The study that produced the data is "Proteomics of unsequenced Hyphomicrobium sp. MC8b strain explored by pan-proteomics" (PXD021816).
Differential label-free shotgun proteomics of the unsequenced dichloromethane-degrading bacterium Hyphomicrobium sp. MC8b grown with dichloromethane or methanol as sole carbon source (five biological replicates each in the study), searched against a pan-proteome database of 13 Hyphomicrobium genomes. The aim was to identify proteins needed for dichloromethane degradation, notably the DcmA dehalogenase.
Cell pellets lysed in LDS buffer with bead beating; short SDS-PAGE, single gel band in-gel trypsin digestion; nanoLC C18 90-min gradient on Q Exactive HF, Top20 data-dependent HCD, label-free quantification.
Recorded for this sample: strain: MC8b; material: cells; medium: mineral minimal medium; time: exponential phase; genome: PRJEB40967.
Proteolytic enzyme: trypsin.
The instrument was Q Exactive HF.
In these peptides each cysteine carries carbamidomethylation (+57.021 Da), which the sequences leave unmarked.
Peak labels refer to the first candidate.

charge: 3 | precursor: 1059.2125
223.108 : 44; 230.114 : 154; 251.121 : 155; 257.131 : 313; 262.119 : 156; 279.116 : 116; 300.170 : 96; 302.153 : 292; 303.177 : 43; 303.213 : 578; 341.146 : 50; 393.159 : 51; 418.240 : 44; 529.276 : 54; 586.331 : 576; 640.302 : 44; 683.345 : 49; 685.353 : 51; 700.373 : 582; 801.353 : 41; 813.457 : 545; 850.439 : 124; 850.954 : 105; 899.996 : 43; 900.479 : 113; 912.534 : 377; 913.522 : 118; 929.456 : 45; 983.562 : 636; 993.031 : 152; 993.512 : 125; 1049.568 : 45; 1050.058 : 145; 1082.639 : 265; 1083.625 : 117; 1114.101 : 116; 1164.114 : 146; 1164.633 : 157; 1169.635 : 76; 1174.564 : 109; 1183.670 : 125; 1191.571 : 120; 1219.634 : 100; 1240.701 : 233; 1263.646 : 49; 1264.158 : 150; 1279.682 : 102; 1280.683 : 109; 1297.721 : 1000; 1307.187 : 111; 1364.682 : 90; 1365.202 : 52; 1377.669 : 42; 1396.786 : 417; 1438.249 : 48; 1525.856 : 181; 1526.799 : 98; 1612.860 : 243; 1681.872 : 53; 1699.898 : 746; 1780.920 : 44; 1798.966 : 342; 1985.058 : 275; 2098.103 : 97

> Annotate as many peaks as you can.
303.213,y2
418.240,y3
586.331,y5
700.373,y6
813.457,y7
912.534,y8
983.562,y9
1082.639,y10
1183.670,y11
1240.701,y12
1297.721,y13
1396.786,y14
1612.860,y16
1699.898,y17
850.439,y17++
1798.966,y18
899.996,y18++
1985.058,y19
993.031,y19++
2098.103,y20
1049.568,y20++
1164.114,y22++
1307.187,y25++
302.153,b3
1191.571,b11
1377.669,b12
683.345,y6-NH3
1280.683,y13-NH3
1681.872,y17-H2O
1219.634,y23-NH3++
1174.564,b11-NH3
230.114,internal-QT
251.121,internal-MF-CO
262.119,internal-FN
279.116,internal-MF
300.170,internal-LW
393.159,internal-MFN
529.276,internal-TQLW

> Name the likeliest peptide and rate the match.
VAMFNSAQTQLWVSSEVGGTVAVINPADRK
Assignment confidence: confident

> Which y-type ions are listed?
y2, y3, y5, y6, y7, y8, y9, y10, y11, y12, y13, y14, y16, y17, y18, y19, y20, y22 and y25.

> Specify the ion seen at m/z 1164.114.
Ion y22++ is the peak at m/z 1164.114: the last 22 residues (TQLWVSSEVGGTVAVINPADRK), charge 2+.

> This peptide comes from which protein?
PQQ-dependent catabolism-associated beta-propeller protein (SAMN04488557_3894, A0A1I7NWC1, Hyphomicrobium facile), residues 187 to 216.

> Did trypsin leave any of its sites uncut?
The count is 1, after R29.